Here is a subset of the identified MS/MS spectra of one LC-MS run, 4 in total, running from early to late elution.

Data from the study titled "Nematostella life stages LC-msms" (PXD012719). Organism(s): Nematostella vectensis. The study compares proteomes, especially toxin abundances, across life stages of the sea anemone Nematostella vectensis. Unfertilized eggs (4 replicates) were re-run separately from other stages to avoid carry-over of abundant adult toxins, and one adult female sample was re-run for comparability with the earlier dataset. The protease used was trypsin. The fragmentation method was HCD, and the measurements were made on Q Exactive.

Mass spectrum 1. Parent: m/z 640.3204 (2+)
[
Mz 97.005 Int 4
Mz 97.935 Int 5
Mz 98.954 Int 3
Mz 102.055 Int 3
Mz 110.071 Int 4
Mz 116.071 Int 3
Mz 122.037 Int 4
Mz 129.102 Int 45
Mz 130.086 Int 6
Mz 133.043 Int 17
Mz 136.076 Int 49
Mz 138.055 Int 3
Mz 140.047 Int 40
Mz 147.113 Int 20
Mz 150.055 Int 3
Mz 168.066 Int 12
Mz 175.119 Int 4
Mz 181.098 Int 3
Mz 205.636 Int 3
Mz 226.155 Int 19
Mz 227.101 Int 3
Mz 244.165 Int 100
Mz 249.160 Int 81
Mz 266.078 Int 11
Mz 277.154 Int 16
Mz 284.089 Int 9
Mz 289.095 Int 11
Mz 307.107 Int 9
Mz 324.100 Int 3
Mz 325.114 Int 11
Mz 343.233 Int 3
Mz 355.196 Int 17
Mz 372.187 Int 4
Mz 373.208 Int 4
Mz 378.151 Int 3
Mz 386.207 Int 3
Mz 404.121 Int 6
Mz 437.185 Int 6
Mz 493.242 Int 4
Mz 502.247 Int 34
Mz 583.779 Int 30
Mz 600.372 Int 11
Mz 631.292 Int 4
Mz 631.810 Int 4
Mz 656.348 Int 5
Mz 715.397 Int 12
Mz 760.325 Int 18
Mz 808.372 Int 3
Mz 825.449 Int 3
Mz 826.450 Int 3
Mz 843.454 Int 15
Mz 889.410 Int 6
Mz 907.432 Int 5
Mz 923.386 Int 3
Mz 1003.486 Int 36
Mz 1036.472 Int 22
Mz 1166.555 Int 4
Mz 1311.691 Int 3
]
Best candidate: LYC[Carbamidomethyl]QDKVEPK
Confidence: 99%
Share of listed intensity explained: 77%
Bonds covered: 9 of 9
Taxon: Nematostella vectensis
Ions assigned:
[
Mz 97.005 Int 4 <unknown>
Mz 97.935 Int 5 <unknown>
Mz 98.954 Int 3 <unknown>
Mz 102.055 Int 3 <immonium E>
Mz 110.071 Int 4 <unknown>
Mz 116.071 Int 3 <unknown>
Mz 122.037 Int 4 <unknown>
Mz 129.102 Int 45 <y1-H2O>
Mz 130.086 Int 6 <y1-NH3>
Mz 133.043 Int 17 <immonium C(cam)>
Mz 136.076 Int 49 <immonium Y>
Mz 138.055 Int 3 <unknown>
Mz 140.047 Int 40 <unknown>
Mz 147.113 Int 20 <y1>
Mz 150.055 Int 3 <unknown>
Mz 168.066 Int 12 <unknown>
Mz 175.119 Int 4 <unknown>
Mz 181.098 Int 3 <unknown>
Mz 205.636 Int 3 <unknown>
Mz 226.155 Int 19 <y2-H2O>
Mz 227.101 Int 3 <int EP>
Mz 244.165 Int 100 <y2>
Mz 249.160 Int 81 <a2>
Mz 266.078 Int 11 <unknown>
Mz 277.154 Int 16 <b2>
Mz 284.089 Int 9 <unknown>
Mz 289.095 Int 11 <int C[Carbamidomethyl]Q>
Mz 307.107 Int 9 <unknown>
Mz 324.100 Int 3 <int YC[Carbamidomethyl]>
Mz 325.114 Int 11 <unknown>
Mz 343.233 Int 3 <unknown>
Mz 355.196 Int 17 <y3-H2O>
Mz 372.187 Int 4 <int QDK>
Mz 373.208 Int 4 <y3>
Mz 378.151 Int 3 <unknown>
Mz 386.207 Int 3 <unknown>
Mz 404.121 Int 6 <int C[Carbamidomethyl]QD>
Mz 437.185 Int 6 <b3>
Mz 493.242 Int 4 <y8-H2O^2+>
Mz 502.247 Int 34 <y8^2+>
Mz 583.779 Int 30 <y9^2+>
Mz 600.372 Int 11 <y5>
Mz 631.292 Int 4 <unknown>
Mz 631.810 Int 4 <precursor-NH3^2+>
Mz 656.348 Int 5 <unknown>
Mz 715.397 Int 12 <y6>
Mz 760.325 Int 18 <unknown>
Mz 808.372 Int 3 <b6>
Mz 825.449 Int 3 <y7-H2O>
Mz 826.450 Int 3 <unknown>
Mz 843.454 Int 15 <y7>
Mz 889.410 Int 6 <unknown>
Mz 907.432 Int 5 <b7>
Mz 923.386 Int 3 <unknown>
Mz 1003.486 Int 36 <y8>
Mz 1036.472 Int 22 <b8>
Mz 1166.555 Int 4 <y9>
Mz 1311.691 Int 3 <unknown>
]

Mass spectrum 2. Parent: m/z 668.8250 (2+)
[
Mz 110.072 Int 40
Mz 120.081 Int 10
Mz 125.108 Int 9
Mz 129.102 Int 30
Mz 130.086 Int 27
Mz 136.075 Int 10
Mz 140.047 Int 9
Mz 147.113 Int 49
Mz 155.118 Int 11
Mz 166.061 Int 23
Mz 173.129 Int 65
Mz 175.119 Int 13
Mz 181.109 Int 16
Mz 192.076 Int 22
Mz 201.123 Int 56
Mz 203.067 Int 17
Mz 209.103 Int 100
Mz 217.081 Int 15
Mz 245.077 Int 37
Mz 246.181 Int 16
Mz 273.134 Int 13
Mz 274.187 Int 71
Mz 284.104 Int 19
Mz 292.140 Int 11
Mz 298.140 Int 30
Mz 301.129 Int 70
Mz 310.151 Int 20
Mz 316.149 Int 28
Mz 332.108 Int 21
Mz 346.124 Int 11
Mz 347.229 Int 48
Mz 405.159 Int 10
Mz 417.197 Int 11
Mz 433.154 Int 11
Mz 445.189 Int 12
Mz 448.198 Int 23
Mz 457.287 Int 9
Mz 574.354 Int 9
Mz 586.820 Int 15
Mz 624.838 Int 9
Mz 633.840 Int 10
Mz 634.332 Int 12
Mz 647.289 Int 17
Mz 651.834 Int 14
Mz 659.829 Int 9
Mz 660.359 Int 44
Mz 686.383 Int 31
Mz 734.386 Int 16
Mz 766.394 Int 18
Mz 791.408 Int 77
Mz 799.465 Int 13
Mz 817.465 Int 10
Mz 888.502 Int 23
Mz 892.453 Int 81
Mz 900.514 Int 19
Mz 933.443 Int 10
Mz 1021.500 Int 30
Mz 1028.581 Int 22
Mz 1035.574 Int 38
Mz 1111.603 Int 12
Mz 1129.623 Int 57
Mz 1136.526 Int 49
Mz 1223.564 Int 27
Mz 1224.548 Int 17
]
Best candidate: LSDETGC[Carbamidomethyl]NITVK
Confidence: 99%
Share of listed intensity explained: 42%
Bonds covered: 10 of 11
Taxon: Nematostella vectensis
Ions assigned:
[
Mz 110.072 Int 40 <unknown>
Mz 120.081 Int 10 <unknown>
Mz 125.108 Int 9 <unknown>
Mz 129.102 Int 30 <y1-H2O>
Mz 130.086 Int 27 <y1-NH3>
Mz 136.075 Int 10 <unknown>
Mz 140.047 Int 9 <unknown>
Mz 147.113 Int 49 <y1>
Mz 155.118 Int 11 <unknown>
Mz 166.061 Int 23 <unknown>
Mz 173.129 Int 65 <a2>
Mz 175.119 Int 13 <unknown>
Mz 181.109 Int 16 <unknown>
Mz 192.076 Int 22 <unknown>
Mz 201.123 Int 56 <b2>
Mz 203.067 Int 17 <unknown>
Mz 209.103 Int 100 <unknown>
Mz 217.081 Int 15 <unknown>
Mz 245.077 Int 37 <unknown>
Mz 246.181 Int 16 <y2>
Mz 273.134 Int 13 <unknown>
Mz 274.187 Int 71 <unknown>
Mz 284.104 Int 19 <unknown>
Mz 292.140 Int 11 <unknown>
Mz 298.140 Int 30 <b3-H2O>
Mz 301.129 Int 70 <unknown>
Mz 310.151 Int 20 <unknown>
Mz 316.149 Int 28 <b3>
Mz 332.108 Int 21 <int SDE>
Mz 346.124 Int 11 <int DET>
Mz 347.229 Int 48 <y3>
Mz 405.159 Int 10 <unknown>
Mz 417.197 Int 11 <a4>
Mz 433.154 Int 11 <int SDET>
Mz 445.189 Int 12 <b4>
Mz 448.198 Int 23 <unknown>
Mz 457.287 Int 9 <unknown>
Mz 574.354 Int 9 <y5>
Mz 586.820 Int 15 <unknown>
Mz 624.838 Int 9 <unknown>
Mz 633.840 Int 10 <unknown>
Mz 634.332 Int 12 <unknown>
Mz 647.289 Int 17 <unknown>
Mz 651.834 Int 14 <unknown>
Mz 659.829 Int 9 <unknown>
Mz 660.359 Int 44 <unknown>
Mz 686.383 Int 31 <unknown>
Mz 734.386 Int 16 <y6>
Mz 766.394 Int 18 <unknown>
Mz 791.408 Int 77 <y7>
Mz 799.465 Int 13 <unknown>
Mz 817.465 Int 10 <unknown>
Mz 888.502 Int 23 <unknown>
Mz 892.453 Int 81 <y8>
Mz 900.514 Int 19 <unknown>
Mz 933.443 Int 10 <unknown>
Mz 1021.500 Int 30 <y9>
Mz 1028.581 Int 22 <unknown>
Mz 1035.574 Int 38 <unknown>
Mz 1111.603 Int 12 <unknown>
Mz 1129.623 Int 57 <unknown>
Mz 1136.526 Int 49 <y10>
Mz 1223.564 Int 27 <y11>
Mz 1224.548 Int 17 <unknown>
]
Looks chimeric with: AHTQTLPLSDVR, 2+, precursor 669.36. Ions: y1 175.119, b2 209.103, y2 274.187, b3 310.151, y6 686.383, y7 799.465, y8 900.514, y10 1129.623

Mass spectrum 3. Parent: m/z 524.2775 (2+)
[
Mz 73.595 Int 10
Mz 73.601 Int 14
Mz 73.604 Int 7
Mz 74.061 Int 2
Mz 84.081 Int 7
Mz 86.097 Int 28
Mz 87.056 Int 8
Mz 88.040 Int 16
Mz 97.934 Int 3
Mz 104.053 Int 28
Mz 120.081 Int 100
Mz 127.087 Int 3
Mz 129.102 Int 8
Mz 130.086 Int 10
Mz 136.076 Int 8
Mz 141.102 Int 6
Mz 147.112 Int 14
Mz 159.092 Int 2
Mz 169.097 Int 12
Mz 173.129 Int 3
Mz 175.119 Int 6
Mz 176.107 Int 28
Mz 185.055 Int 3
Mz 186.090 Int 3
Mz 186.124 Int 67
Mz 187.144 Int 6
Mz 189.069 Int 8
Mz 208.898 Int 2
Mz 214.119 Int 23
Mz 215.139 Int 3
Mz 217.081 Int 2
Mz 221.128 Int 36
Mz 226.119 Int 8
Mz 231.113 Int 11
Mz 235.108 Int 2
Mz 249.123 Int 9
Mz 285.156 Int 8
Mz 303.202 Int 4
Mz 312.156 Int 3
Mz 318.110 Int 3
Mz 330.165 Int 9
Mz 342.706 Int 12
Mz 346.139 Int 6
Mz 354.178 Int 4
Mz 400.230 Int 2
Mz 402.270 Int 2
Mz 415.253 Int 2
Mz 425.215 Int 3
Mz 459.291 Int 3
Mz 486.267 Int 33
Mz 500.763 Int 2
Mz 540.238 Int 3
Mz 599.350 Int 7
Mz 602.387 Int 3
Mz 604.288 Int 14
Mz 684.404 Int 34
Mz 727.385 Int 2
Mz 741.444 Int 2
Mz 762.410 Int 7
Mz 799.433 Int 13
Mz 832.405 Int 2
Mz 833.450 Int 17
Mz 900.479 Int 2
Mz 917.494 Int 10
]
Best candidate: FTDPQQAIK
Confidence: 99%
Share of listed intensity explained: 44%
Bonds covered: 5 of 8
Taxon: Nematostella vectensis
Ions assigned:
[
Mz 73.595 Int 10 <unknown>
Mz 73.601 Int 14 <unknown>
Mz 73.604 Int 7 <unknown>
Mz 74.061 Int 2 <immonium T>
Mz 84.081 Int 7 <immonium K-NH3>
Mz 86.097 Int 28 <immonium L/I>
Mz 87.056 Int 8 <unknown>
Mz 88.040 Int 16 <immonium D>
Mz 97.934 Int 3 <unknown>
Mz 104.053 Int 28 <unknown>
Mz 120.081 Int 100 <immonium F>
Mz 127.087 Int 3 <unknown>
Mz 129.102 Int 8 <y1-H2O>
Mz 130.086 Int 10 <y1-NH3>
Mz 136.076 Int 8 <unknown>
Mz 141.102 Int 6 <unknown>
Mz 147.112 Int 14 <y1>
Mz 159.092 Int 2 <unknown>
Mz 169.097 Int 12 <unknown>
Mz 173.129 Int 3 <unknown>
Mz 175.119 Int 6 <unknown>
Mz 176.107 Int 28 <unknown>
Mz 185.055 Int 3 <unknown>
Mz 186.090 Int 3 <unknown>
Mz 186.124 Int 67 <unknown>
Mz 187.144 Int 6 <unknown>
Mz 189.069 Int 8 <unknown>
Mz 208.898 Int 2 <unknown>
Mz 214.119 Int 23 <unknown>
Mz 215.139 Int 3 <unknown>
Mz 217.081 Int 2 <unknown>
Mz 221.128 Int 36 <a2>
Mz 226.119 Int 8 <unknown>
Mz 231.113 Int 11 <b2-H2O>
Mz 235.108 Int 2 <unknown>
Mz 249.123 Int 9 <b2>
Mz 285.156 Int 8 <unknown>
Mz 303.202 Int 4 <unknown>
Mz 312.156 Int 3 <unknown>
Mz 318.110 Int 3 <unknown>
Mz 330.165 Int 9 <unknown>
Mz 342.706 Int 12 <y6^2+>
Mz 346.139 Int 6 <b3-H2O>
Mz 354.178 Int 4 <int PQQ>
Mz 400.230 Int 2 <unknown>
Mz 402.270 Int 2 <unknown>
Mz 415.253 Int 2 <unknown>
Mz 425.215 Int 3 <int PQQA>
Mz 459.291 Int 3 <y4>
Mz 486.267 Int 33 <unknown>
Mz 500.763 Int 2 <unknown>
Mz 540.238 Int 3 <unknown>
Mz 599.350 Int 7 <unknown>
Mz 602.387 Int 3 <unknown>
Mz 604.288 Int 14 <unknown>
Mz 684.404 Int 34 <y6>
Mz 727.385 Int 2 <unknown>
Mz 741.444 Int 2 <unknown>
Mz 762.410 Int 7 <unknown>
Mz 799.433 Int 13 <y7>
Mz 832.405 Int 2 <unknown>
Mz 833.450 Int 17 <unknown>
Mz 900.479 Int 2 <y8>
Mz 917.494 Int 10 <unknown>
]

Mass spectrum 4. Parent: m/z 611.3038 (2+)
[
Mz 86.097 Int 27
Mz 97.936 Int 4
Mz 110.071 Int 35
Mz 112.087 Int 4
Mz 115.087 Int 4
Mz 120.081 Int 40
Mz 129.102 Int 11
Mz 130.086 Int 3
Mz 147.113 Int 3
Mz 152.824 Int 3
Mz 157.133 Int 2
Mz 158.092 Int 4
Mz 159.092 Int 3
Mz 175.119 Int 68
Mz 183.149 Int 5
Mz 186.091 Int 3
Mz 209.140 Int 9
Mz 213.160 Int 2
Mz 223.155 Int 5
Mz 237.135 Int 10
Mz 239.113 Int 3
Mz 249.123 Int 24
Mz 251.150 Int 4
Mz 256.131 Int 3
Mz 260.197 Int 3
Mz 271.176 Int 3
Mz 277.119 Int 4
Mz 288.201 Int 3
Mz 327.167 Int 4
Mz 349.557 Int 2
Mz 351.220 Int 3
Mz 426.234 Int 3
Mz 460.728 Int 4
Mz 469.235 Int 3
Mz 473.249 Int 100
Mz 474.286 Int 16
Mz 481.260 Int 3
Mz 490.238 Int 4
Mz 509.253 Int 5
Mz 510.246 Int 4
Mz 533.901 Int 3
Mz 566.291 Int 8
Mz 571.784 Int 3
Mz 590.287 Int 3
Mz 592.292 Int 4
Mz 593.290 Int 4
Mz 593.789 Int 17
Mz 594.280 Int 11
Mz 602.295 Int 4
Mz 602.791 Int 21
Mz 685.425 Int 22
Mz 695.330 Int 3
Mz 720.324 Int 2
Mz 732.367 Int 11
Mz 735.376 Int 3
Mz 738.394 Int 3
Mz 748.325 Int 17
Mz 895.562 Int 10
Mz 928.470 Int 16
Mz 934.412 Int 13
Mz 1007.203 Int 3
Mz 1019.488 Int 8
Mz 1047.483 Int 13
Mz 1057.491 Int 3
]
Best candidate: FEGREEWLR
Confidence: 99%
Share of listed intensity explained: 63%
Bonds covered: 5 of 8
Taxon: Nematostella vectensis
Ions assigned:
[
Mz 86.097 Int 27 <immonium L/I>
Mz 97.936 Int 4 <unknown>
Mz 110.071 Int 35 <unknown>
Mz 112.087 Int 4 <immonium R-NH3>
Mz 115.087 Int 4 <unknown>
Mz 120.081 Int 40 <immonium F>
Mz 129.102 Int 11 <unknown>
Mz 130.086 Int 3 <unknown>
Mz 147.113 Int 3 <unknown>
Mz 152.824 Int 3 <unknown>
Mz 157.133 Int 2 <unknown>
Mz 158.092 Int 4 <y1-NH3>
Mz 159.092 Int 3 <immonium W>
Mz 175.119 Int 68 <y1>
Mz 183.149 Int 5 <unknown>
Mz 186.091 Int 3 <unknown>
Mz 209.140 Int 9 <unknown>
Mz 213.160 Int 2 <unknown>
Mz 223.155 Int 5 <unknown>
Mz 237.135 Int 10 <unknown>
Mz 239.113 Int 3 <unknown>
Mz 249.123 Int 24 <a2>
Mz 251.150 Int 4 <unknown>
Mz 256.131 Int 3 <unknown>
Mz 260.197 Int 3 <unknown>
Mz 271.176 Int 3 <y2-NH3>
Mz 277.119 Int 4 <b2>
Mz 288.201 Int 3 <y2>
Mz 327.167 Int 4 <unknown>
Mz 349.557 Int 2 <unknown>
Mz 351.220 Int 3 <unknown>
Mz 426.234 Int 3 <unknown>
Mz 460.728 Int 4 <unknown>
Mz 469.235 Int 3 <unknown>
Mz 473.249 Int 100 <y7^2+>
Mz 474.286 Int 16 <y3>
Mz 481.260 Int 3 <unknown>
Mz 490.238 Int 4 <b4>
Mz 509.253 Int 5 <unknown>
Mz 510.246 Int 4 <unknown>
Mz 533.901 Int 3 <unknown>
Mz 566.291 Int 8 <unknown>
Mz 571.784 Int 3 <unknown>
Mz 590.287 Int 3 <unknown>
Mz 592.292 Int 4 <unknown>
Mz 593.290 Int 4 <unknown>
Mz 593.789 Int 17 <unknown>
Mz 594.280 Int 11 <unknown>
Mz 602.295 Int 4 <precursor-H2O^2+>
Mz 602.791 Int 21 <precursor-NH3^2+>
Mz 685.425 Int 22 <unknown>
Mz 695.330 Int 3 <unknown>
Mz 720.324 Int 2 <unknown>
Mz 732.367 Int 11 <y5>
Mz 735.376 Int 3 <unknown>
Mz 738.394 Int 3 <unknown>
Mz 748.325 Int 17 <b6>
Mz 895.562 Int 10 <unknown>
Mz 928.470 Int 16 <y7-NH3>
Mz 934.412 Int 13 <b7>
Mz 1007.203 Int 3 <unknown>
Mz 1019.488 Int 8 <a8>
Mz 1047.483 Int 13 <b8>
Mz 1057.491 Int 3 <y8-NH3>
]